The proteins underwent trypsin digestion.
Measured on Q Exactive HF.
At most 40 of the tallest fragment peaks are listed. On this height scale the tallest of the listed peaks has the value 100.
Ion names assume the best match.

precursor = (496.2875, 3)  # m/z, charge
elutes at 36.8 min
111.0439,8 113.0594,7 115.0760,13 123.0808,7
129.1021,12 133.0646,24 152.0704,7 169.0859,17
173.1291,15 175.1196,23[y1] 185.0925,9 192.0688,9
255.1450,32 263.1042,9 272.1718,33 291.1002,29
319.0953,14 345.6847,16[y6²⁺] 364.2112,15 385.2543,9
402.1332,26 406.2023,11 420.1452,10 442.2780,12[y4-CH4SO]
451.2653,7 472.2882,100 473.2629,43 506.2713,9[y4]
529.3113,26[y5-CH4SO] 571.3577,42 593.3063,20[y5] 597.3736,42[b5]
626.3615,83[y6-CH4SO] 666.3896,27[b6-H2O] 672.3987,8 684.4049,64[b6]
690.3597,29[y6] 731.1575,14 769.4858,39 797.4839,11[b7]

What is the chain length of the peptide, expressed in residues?
The peptide is 13 residues long.

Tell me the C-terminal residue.
Arginine (R)

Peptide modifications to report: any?
Reportable modification: yes; oxidation on M12.

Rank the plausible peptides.
RLVIDSIPSIAM(ox)R (very high)

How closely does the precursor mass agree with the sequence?
The m/z should be 496.2852 in theory, so the error is +4.7 ppm.

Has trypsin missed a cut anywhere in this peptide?
Yes, 1; the enzyme did not cut after R1.

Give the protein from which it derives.
KaiC domain-containing protein (PF0102, Q8U4I5), residues 135 to 147.